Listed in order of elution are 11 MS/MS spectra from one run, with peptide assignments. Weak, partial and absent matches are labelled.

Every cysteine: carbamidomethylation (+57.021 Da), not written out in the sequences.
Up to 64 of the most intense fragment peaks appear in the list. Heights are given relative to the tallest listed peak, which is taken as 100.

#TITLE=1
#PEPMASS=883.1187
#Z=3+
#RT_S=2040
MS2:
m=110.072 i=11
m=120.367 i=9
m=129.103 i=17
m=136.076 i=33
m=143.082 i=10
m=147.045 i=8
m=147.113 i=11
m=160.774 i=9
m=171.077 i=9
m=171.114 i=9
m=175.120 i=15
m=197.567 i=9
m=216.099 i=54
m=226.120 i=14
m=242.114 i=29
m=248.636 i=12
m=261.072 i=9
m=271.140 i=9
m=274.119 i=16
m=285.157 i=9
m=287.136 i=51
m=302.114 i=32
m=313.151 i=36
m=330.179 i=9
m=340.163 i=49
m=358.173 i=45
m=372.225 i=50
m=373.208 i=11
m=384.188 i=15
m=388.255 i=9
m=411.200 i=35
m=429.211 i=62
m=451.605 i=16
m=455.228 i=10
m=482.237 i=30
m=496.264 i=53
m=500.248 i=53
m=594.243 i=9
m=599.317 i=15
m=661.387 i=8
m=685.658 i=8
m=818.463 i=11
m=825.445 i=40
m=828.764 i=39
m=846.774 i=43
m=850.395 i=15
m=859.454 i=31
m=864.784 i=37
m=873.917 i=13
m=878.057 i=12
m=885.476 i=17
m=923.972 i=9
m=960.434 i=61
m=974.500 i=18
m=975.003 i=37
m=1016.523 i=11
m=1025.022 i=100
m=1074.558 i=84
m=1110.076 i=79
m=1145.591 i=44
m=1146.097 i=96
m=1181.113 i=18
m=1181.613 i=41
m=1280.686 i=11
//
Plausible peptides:
1. SGAAAAAVTTETAQHAQGAKPQVQ(deam)PQK [55%]
2. SGAAAAAVTTETAQHAQGAKPQ(deam)VQPQK [40%]
Peak annotations under the best match: y1 (147.113), y3 (372.225), y7 (825.445), y12 (1280.686), y16^2+ (859.454), y17^2+ (923.972), y18^2+ (974.500), y19^2+ (1025.022), y20^2+ (1074.558), y21^2+ (1110.076), y22^2+ (1145.591), y23^2+ (1181.113), b3 (216.099), b4 (287.136), b5 (358.173), b6 (429.211), b7 (500.248), b8 (599.317), y1-H2O (129.103), b5-H2O (340.163), b6-H2O (411.200), b7-H2O (482.237), a5 (330.179), int. AA (143.082), int. AV (171.114), int. PQ (226.120), int. GAAA (271.140), int. AAAA (285.157), int. AVTT (373.208), immonium H (110.072), y18^2+ iso1 (975.003), y22^2+ iso1 (1146.097), y23^2+ iso1 (1181.613)

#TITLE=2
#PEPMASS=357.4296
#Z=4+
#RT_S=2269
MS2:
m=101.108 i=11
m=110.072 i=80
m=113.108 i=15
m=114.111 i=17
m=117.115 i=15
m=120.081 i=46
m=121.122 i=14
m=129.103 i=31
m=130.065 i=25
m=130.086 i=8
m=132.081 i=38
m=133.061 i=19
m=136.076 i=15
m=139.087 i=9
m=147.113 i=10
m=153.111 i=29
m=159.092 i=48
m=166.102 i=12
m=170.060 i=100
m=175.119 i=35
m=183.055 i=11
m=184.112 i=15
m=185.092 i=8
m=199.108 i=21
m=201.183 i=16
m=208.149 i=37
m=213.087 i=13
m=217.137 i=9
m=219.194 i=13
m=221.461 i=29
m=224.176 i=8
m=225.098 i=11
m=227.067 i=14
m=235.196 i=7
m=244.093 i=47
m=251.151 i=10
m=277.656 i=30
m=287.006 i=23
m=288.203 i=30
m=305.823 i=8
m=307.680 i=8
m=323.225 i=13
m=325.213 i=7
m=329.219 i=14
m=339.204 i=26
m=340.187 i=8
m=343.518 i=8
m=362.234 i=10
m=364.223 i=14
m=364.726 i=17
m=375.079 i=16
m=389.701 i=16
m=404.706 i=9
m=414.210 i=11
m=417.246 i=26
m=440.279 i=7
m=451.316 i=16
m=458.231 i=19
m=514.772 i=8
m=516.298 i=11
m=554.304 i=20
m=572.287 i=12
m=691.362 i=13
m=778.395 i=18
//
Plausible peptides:
1. WPDLHSHHELR [99%]
Peak annotations: y1 (175.119), y2 (288.203), y3 (417.246), y4 (554.304), y4^2+ (277.656), y5 (691.362), y6 (778.395), y6^2+ (389.701), y7^2+ (458.231), y7^3+ (305.823), y8^2+ (514.772), y8^3+ (343.518), y9^2+ (572.287), y10^3+ (414.210), immonium H (110.072), immonium W (159.092)

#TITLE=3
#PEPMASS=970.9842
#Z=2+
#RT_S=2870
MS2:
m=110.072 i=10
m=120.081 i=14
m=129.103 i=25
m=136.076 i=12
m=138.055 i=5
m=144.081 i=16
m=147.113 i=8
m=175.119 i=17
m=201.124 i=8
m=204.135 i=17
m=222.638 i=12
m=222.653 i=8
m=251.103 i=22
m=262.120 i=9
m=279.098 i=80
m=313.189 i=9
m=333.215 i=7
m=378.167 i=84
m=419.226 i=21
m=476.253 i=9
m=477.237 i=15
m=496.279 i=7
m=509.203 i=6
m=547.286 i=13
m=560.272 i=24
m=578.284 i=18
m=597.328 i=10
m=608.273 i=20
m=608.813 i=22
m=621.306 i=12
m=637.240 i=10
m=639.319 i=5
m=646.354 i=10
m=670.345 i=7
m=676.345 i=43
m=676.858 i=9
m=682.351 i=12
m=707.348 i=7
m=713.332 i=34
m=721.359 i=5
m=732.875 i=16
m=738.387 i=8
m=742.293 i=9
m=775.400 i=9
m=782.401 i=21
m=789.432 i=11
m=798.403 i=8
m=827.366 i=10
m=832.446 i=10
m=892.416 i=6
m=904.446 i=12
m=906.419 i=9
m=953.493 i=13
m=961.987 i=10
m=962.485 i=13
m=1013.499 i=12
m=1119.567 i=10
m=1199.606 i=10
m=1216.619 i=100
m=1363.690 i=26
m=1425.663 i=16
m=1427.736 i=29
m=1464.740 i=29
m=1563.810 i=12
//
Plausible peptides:
1. DYVVTFPSKEEVQSQGK [99%]
Peak annotations: y1 (147.113), y2 (204.135), y4 (419.226), y5 (547.286), y6 (646.354), y7 (775.400), y8 (904.446), y10 (1119.567), y11 (1216.619), y11^2+ (608.813), y12 (1363.690), y12^2+ (682.351), y13 (1464.740), y13^2+ (732.875), y14 (1563.810), y14^2+ (782.401), b2 (279.098), b3 (378.167), b4 (477.237), b5 (578.284), y1-H2O (129.103), y11-NH3 (1199.606), b5-H2O (560.272), b6-H2O (707.348), a2 (251.103), precursor-H2O^2+ (961.987), int. VT (201.124), int. PSK (313.189), int. PSKEEV (670.345), immonium F (120.081), immonium Y (136.076), precursor-H2O^2+ iso1 (962.485)

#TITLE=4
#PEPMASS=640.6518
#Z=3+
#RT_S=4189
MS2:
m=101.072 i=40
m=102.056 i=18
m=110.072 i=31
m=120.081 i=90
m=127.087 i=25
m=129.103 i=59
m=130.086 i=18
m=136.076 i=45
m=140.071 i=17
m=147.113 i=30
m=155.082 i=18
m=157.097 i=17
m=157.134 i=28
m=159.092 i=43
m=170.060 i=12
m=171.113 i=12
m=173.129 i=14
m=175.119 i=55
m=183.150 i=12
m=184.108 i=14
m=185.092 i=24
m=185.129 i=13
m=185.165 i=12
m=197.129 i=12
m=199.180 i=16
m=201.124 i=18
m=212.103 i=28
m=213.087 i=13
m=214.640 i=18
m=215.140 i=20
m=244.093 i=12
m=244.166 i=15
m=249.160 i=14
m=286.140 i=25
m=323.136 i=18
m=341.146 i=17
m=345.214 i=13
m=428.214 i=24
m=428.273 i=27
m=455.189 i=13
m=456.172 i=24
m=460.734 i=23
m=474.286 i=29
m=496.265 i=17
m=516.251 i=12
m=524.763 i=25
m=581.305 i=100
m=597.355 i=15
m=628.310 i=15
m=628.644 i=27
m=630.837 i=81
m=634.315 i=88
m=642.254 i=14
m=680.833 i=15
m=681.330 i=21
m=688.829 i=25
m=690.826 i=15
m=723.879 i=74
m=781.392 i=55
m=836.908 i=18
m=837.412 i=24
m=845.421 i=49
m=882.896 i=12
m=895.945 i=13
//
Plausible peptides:
1. QTQDWVLQSFEEPRR at M+1 [90%]
Peak annotations: y1 (175.119), y3 (428.273), y3^2+ (214.640), y7^2+ (460.734), y8^2+ (524.763), y9^2+ (581.305), y10^2+ (630.837), y11^2+ (723.879), y12^2+ (781.392), y13^2+ (845.421), y14^2+ (895.945), y8-NH3^2+ (516.251), y13-NH3^2+ (836.908), b2-H2O (212.103), b2-NH3 (213.087), b3-NH3 (341.146), b4-H2O (455.189), b4-NH3 (456.172), b5-NH3 (642.254), a1 (101.072), precursor-H2O^3+ (634.315), int. QD (244.093), immonium E (102.056), immonium F (120.081), immonium W (159.092), y13-NH3^2+ iso1 (837.412)

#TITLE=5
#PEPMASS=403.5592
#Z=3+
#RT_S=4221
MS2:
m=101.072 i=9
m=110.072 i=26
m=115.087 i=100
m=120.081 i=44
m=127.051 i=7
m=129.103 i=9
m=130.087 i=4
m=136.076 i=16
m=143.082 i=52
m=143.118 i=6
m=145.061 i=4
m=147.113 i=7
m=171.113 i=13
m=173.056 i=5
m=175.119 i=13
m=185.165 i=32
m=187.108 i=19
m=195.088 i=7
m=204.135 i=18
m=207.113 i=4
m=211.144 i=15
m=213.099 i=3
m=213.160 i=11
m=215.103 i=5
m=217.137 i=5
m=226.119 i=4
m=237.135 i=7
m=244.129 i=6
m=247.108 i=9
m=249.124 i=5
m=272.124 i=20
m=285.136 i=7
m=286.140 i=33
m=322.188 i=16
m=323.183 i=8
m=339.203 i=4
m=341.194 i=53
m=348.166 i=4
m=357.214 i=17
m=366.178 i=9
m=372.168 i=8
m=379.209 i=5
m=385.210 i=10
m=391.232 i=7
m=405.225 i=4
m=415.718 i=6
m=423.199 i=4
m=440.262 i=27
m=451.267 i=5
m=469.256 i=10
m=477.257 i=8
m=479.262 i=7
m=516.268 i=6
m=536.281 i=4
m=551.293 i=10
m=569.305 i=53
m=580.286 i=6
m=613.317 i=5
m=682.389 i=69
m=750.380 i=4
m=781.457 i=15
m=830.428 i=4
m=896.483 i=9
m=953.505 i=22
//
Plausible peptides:
1. (carb)-VLGDVIEVHGK [99%]
Peak annotations: y1 (147.113), y2 (204.135), y3 (341.194), y4 (440.262), y5 (569.305), y6 (682.389), y7 (781.457), y7^2+ (391.232), y8 (896.483), y9 (953.505), y9^2+ (477.257), b1 (143.082), y1-H2O (129.103), y1-NH3 (130.087), y2-NH3 (187.108), y3-H2O (323.183), y5-H2O (551.293), a1 (115.087), int. LG-CO (143.118), int. GD-CO (145.061), int. LG (171.113), int. GD (173.056), int. VI-CO (185.165), int. HG (195.088), int. VI (213.160), int. DV (215.103), int. VH (237.135), int. GDV (272.124), int. LGD (286.140), int. EVH-H2O (348.166), int. EVH (366.178), int. LGDV (385.210), int. EVHG (423.199), int. IEVH (479.262), immonium H (110.072)

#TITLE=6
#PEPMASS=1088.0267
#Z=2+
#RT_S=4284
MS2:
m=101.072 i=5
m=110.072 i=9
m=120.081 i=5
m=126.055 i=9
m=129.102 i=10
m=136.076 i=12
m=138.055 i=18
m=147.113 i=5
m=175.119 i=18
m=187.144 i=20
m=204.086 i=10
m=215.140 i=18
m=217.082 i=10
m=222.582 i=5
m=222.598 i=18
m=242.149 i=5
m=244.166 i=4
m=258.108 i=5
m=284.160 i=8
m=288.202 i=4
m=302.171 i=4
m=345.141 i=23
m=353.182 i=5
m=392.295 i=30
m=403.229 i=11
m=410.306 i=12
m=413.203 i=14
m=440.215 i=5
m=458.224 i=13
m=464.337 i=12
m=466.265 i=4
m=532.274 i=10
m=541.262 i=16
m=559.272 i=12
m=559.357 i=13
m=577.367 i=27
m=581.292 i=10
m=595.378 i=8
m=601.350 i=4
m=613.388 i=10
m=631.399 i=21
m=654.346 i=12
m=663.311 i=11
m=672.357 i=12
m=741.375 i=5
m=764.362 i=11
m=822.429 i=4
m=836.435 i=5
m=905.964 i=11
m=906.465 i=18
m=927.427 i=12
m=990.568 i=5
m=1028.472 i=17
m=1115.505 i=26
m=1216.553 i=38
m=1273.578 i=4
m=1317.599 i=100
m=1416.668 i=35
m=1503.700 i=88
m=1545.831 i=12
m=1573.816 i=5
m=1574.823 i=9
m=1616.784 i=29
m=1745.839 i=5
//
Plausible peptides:
1. TLSEQLSVTTSTYTMEVER [99%]
Peak annotations: y1 (175.119), y3 (403.229), y4 (532.274), y5 (663.311), y6 (764.362), y7 (927.427), y8 (1028.472), y9 (1115.505), y10 (1216.553), y11 (1317.599), y12 (1416.668), y13 (1503.700), y14 (1616.784), b2 (215.140), b3 (302.171), b5 (559.272), b6 (672.357), b3-H2O (284.160), b4-H2O (413.203), b5-H2O (541.262), b6-H2O (654.346), b7-H2O (741.375), a2 (187.144), int. SE (217.082), int. QL (242.149), int. EQ (258.108), int. SEQ (345.141), int. LSEQ (458.224), immonium Q (101.072), immonium Y (136.076)

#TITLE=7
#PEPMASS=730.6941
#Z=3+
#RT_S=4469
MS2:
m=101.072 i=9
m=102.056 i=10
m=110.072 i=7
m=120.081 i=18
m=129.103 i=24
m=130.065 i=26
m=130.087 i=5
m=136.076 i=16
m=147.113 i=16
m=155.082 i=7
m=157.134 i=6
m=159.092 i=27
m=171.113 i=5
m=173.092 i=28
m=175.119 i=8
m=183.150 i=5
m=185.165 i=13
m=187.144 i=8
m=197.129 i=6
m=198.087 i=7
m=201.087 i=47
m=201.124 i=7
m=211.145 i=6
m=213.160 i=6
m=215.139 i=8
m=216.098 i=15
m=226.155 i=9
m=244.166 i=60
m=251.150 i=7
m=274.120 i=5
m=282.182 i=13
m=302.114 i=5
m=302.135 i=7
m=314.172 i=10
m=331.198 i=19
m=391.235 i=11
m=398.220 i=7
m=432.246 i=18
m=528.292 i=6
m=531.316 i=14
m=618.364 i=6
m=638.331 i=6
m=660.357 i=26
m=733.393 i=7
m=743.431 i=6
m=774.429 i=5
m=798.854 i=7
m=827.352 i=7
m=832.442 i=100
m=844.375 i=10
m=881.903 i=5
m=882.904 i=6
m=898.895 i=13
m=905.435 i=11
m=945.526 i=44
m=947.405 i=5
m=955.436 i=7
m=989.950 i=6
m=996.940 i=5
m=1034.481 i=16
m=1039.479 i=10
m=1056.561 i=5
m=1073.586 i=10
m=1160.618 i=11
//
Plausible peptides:
1. AELGN(deam)SRDWSQITAEVTSPK [98%]
Peak annotations: y1 (147.113), y2 (244.166), y3 (331.198), y4 (432.246), y5 (531.316), y6 (660.357), y8 (832.442), y9 (945.526), y10 (1073.586), y11 (1160.618), b2 (201.087), b3 (314.172), b8 (844.375), y1-H2O (129.103), y1-NH3 (130.087), y2-H2O (226.155), y10-NH3 (1056.561), y10-H2O^2+ (528.292), b8-NH3 (827.352), a2 (173.092), int. LG (171.113), int. IT-CO (187.144), int. IT-H2O (197.129), int. SQ-H2O (198.087), int. VT (201.124), int. IT (215.139), int. SQ (216.098), int. WS (274.120), int. DW (302.114), int. TAE (302.135), immonium Q (101.072), immonium E (102.056), immonium W (159.092)

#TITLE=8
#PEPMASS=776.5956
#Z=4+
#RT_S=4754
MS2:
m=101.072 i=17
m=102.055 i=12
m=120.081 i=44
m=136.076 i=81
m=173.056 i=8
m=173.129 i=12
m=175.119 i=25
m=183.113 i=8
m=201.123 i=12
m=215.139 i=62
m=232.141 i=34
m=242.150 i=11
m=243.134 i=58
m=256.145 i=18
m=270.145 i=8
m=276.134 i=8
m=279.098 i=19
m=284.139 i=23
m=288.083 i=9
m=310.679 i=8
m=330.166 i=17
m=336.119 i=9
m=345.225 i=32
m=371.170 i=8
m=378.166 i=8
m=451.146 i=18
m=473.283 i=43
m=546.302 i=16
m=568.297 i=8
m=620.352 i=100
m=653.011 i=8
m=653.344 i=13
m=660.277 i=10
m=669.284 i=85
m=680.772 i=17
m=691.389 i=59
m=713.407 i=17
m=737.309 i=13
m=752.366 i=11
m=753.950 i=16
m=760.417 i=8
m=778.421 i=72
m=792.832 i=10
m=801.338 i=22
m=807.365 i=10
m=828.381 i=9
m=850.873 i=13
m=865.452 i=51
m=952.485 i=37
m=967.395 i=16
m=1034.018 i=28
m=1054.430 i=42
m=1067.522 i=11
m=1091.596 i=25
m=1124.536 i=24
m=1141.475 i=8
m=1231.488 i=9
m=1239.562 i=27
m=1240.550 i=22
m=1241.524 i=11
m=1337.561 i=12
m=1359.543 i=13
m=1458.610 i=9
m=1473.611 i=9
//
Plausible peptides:
1. LESMDNCPHEFLQVYDGDSSSAFQLGR at M+1 [90%]
Peak annotations: y1 (175.119), y2 (232.141), y3 (345.225), y4 (473.283), y5 (620.352), y5^2+ (310.679), y6 (691.389), y7 (778.421), y8 (865.452), y9 (952.485), y10 (1067.522), y11 (1124.536), y12 (1239.562), b2 (243.134), b3 (330.166), b11^2+ (680.772), b12 (1473.611), b12^2+ (737.309), b13^2+ (801.338), b14^2+ (850.873), y7-H2O (760.417), b13-NH3^2+ (792.832), a2 (215.139), int. DG (173.056), int. LQ (242.150), int. FQ (276.134), int. YD (279.098), int. DGD (288.083), int. YDG (336.119), int. VYD (378.166), int. YDGD (451.146), immonium Q (101.072), immonium E (102.055), immonium F (120.081), immonium Y (136.076)

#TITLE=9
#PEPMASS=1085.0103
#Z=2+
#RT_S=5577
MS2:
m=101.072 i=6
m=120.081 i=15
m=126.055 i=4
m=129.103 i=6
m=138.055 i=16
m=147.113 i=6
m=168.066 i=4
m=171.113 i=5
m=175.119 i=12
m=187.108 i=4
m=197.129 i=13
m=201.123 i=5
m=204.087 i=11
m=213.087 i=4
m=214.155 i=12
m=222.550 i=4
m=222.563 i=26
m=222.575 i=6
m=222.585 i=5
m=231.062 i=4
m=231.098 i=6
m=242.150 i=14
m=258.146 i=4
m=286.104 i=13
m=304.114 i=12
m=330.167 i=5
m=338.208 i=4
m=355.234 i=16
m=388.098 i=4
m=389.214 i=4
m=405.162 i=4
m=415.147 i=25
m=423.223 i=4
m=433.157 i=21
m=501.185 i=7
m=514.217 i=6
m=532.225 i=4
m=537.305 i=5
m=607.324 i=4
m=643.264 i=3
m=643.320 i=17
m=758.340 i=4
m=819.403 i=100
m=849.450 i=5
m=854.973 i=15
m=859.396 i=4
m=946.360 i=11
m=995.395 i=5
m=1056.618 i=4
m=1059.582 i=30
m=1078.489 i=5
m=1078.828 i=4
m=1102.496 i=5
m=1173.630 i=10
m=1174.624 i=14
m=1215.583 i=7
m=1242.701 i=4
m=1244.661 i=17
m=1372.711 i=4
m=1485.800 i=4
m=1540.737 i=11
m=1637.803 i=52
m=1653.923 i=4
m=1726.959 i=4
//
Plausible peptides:
1. SDTEVPPLDLGWTDTGFYR [99%]
Peak annotations: y1 (175.119), y5 (643.320), y7 (859.396), y9 (1102.496), y10 (1215.583), y13 (1540.737), y14 (1637.803), y14^2+ (819.403), b3 (304.114), b4 (433.157), b5 (532.225), b3-H2O (286.104), b4-H2O (415.147), b5-H2O (514.217), a4 (405.162), int. LG (171.113), int. VP (197.129), int. TE-H2O (213.087), int. TE (231.098), int. TEV (330.167), int. EVPP (423.223), immonium F (120.081)

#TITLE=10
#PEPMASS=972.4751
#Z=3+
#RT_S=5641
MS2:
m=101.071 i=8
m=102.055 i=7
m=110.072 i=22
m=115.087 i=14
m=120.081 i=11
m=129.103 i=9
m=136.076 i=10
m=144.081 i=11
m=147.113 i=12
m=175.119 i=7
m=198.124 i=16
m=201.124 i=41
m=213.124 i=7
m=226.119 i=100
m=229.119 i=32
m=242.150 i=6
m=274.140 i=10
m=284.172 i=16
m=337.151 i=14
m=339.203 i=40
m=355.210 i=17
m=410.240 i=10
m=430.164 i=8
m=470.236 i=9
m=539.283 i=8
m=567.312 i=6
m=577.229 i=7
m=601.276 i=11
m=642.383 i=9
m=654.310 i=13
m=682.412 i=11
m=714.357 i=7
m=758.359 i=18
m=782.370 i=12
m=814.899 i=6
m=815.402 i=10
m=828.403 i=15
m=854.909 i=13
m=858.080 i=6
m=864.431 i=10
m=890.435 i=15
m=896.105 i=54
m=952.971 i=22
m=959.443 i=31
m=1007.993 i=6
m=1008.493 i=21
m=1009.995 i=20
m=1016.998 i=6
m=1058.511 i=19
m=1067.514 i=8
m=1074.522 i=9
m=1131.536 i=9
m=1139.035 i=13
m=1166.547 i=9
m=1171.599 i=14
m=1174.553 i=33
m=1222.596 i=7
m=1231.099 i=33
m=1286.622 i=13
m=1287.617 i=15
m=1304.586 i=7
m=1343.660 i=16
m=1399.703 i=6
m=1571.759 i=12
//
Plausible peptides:
1. VEPQLAEDQPVHGDLDLVMNLMDAHK at M+1 [90%]
Peak annotations: y1 (147.113), y2 (284.172), y3 (355.210), y4 (470.236), y5 (601.276), y6 (714.357), y7 (828.403), y8 (959.443), y9 (1058.511), y10 (1171.599), y11 (1286.622), y12 (1399.703), y14 (1571.759), y15^2+ (854.909), y17^2+ (952.971), y18^2+ (1016.998), y19^2+ (1074.522), y20^2+ (1139.035), y21^2+ (1174.553), y22^2+ (1231.099), y24^3+ (896.105), b2 (229.119), b5 (567.312), b12 (1343.660), b14^2+ (758.359), b15^2+ (814.899), y1-H2O (129.103), y18-H2O^2+ (1007.993), y18-NH3^2+ (1008.493), y22-NH3^2+ (1222.596), a2 (201.124), int. PQ-CO (198.124), int. PQ (226.119), int. QL (242.150), int. PQL (339.203), int. PQLA (410.240), int. PQLAE (539.283), int. PQLAED (654.310), immonium Q (101.071), immonium E (102.055), immonium H (110.072), b15^2+ iso1 (815.402), y11 iso1 (1287.617)

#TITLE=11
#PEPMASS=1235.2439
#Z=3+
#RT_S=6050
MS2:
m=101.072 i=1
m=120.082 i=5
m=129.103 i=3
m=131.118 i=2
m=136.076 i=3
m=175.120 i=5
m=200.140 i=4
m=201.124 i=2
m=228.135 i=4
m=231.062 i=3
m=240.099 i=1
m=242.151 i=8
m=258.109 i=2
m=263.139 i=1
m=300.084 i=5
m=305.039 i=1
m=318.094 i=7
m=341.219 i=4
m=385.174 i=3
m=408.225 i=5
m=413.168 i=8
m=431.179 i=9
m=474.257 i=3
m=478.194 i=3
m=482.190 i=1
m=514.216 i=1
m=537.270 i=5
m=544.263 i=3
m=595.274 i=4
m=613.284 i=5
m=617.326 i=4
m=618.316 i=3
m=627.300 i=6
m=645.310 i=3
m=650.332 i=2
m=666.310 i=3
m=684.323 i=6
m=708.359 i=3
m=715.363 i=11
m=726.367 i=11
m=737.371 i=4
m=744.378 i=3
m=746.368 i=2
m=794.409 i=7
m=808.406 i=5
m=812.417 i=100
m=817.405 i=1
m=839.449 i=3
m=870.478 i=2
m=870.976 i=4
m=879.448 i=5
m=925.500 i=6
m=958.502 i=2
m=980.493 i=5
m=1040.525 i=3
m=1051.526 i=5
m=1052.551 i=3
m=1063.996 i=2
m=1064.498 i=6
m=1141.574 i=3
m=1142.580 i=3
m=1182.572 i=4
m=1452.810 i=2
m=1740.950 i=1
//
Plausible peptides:
1. DDSIITVLTGNGDYYSSGNDLTNFTDIPPGGVEEK [90%]
Peak annotations: y6 (618.316), y7 (715.363), y8 (812.417), y9 (925.500), y10 (1040.525), y11 (1141.574), b2 (231.062), b3 (318.094), b4 (431.179), b5 (544.263), b6 (645.310), b7 (744.378), b9 (958.502), y1-H2O (129.103), y8-H2O (794.409), b3-H2O (300.084), b4-H2O (413.168), b6-H2O (627.300), b7-H2O (726.367), b8-H2O (839.449), int. SI (201.124), int. PPGGV (408.225), int. NFTD (478.194), int. PPGGVE (537.270), immonium F (120.082), immonium Y (136.076), y11 iso1 (1142.580)

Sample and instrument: The sample was taken from Homo sapiens. Experimental condition: material: kidney tissue; method: LC-MS/MS, Q Exactive HF. The digest was prepared with trypsin. Fragmentation by HCD.